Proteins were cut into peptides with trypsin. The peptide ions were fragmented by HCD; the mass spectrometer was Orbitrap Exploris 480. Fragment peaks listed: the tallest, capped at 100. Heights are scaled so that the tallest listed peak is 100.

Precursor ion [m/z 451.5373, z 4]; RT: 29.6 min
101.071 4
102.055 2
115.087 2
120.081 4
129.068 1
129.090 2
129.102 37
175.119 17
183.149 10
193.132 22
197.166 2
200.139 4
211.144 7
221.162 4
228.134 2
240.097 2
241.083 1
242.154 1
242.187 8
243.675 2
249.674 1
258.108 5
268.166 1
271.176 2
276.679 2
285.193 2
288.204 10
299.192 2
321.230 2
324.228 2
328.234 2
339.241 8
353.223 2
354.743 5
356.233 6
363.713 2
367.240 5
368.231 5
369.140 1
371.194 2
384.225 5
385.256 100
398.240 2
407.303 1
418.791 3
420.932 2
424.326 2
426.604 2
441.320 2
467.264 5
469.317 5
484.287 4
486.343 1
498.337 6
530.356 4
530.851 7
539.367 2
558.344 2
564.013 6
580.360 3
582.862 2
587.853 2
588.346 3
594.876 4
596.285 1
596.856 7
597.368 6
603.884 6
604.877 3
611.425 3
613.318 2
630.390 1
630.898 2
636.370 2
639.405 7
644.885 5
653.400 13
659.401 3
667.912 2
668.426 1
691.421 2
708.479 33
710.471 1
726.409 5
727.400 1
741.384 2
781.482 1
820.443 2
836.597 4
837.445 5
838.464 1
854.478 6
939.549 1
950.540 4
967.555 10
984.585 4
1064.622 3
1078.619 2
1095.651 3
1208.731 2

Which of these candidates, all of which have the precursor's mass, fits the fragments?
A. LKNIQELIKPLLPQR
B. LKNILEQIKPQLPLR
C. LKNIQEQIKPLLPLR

Answer: C, LKNIQEQIKPLLPLR. Matching the b and y ions to the spectrum gives 13 for A, 13 for B and 29 for C.

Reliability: 0.99
Fragment ions: 175.119 [y1 +R]; 288.204 [y2 +L]; 385.256 [y3 +P]; 193.132 [y3²⁺]; 498.337 [y4 +L]; 249.674 [y4²⁺]; 611.425 [y5 +L]; 708.479 [y6 +P]; 354.743 [y6²⁺]; 418.791 [y7²⁺ +K]; 539.367 [y9²⁺ +QI]; 603.884 [y10²⁺ +E]; 667.912 [y11²⁺ +Q]; 781.482 [y13²⁺ +NI]; 564.013 [y14³⁺ +K]; 242.187 [b2 +LK]; 356.233 [b3 +N]; 469.317 [b4 +I]; 597.368 [b5 +Q]; 299.192 [b5²⁺]; 726.409 [b6 +E]; 363.713 [b6²⁺]; 854.478 [b7 +Q]; 967.555 [b8 +I]; 484.287 [b8²⁺]; 1095.651 [b9 +K]; 596.856 [b10²⁺ +P]; 398.240 [b10³⁺]; 653.400 [b11²⁺ +L]; 271.176 [y2-NH3]; 368.231 [y3-NH3]; 530.851 [y9-NH3²⁺]; 594.876 [y10-H2O²⁺]; 659.401 [y11-NH3²⁺]; 837.445 [b7-NH3]; 950.540 [b8-NH3]; 1078.619 [b9-NH3]; 587.853 [b10-H2O²⁺]; 588.346 [b10-NH3²⁺]; 644.885 [b11-NH3²⁺]; 328.234 [a3]; 441.320 [a4]; 183.149 [int(PL-CO)]; 200.139 [int(NI-CO)]; 211.144 [int(PL)]; 228.134 [int(NI)]; 240.097 [int(QE-H2O)]; 258.108 [int(QE)]; 324.228 [int(PLL)]; 339.241 [int(IKP)]; 371.194 [int(IQE)]; 101.071 [Imm-Q]; 102.055 [Imm-E]